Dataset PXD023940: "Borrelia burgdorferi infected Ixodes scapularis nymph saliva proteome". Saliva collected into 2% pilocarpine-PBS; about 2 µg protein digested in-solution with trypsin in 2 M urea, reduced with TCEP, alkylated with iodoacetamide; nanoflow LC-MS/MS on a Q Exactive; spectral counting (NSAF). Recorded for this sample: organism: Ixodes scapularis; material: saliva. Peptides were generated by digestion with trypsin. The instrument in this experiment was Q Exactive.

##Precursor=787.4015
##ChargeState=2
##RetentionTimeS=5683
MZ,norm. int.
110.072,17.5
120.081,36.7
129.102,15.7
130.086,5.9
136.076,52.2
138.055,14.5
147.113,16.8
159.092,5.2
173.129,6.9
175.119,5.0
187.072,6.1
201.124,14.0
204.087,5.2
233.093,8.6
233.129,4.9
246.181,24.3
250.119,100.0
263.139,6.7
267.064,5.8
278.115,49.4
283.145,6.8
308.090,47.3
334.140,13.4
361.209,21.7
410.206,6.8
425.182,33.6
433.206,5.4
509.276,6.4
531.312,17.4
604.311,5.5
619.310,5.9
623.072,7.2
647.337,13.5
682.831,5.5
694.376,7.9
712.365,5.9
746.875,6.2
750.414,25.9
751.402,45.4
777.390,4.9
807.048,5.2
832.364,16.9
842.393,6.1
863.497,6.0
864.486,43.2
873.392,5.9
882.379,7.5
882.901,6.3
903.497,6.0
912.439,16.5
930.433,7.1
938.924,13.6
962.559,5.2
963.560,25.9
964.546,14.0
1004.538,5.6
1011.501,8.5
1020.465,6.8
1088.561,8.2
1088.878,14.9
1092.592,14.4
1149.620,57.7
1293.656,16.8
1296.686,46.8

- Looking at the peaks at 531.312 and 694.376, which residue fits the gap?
  That is a gap of 163.064, so it matches tyrosine (Y) (residue mass 163.063).

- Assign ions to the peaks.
  120.08: immonium F; 129.10: y1-H2O; 130.09: y1-NH3; 136.08: immonium Y; 147.11: y1; 187.07: int GE; 246.18: y2; 250.12: a2; 278.12: b2; 334.14: int FGE; 361.21: y3; 425.18: b3; 433.21: int FGEV; 531.31: y5; 694.38: y6; 751.40: y7; 864.49: y8; 963.56: y9; 1092.59: y10; 1149.62: y11; 1296.69: y12

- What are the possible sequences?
  NYFGEVLGYGLN(+0.98)VK
Assignment confidence: confident

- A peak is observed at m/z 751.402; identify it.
  At m/z 751.402 the ion is y7, which denotes the last 7 residues (GYGLNVK), charge 1+.

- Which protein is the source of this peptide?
  Putative vitellogenin-2 (A0A4D5RG15, Ixodes scapularis), residues 981 to 994; the same sequence is also encoded elsewhere (other genes: 1).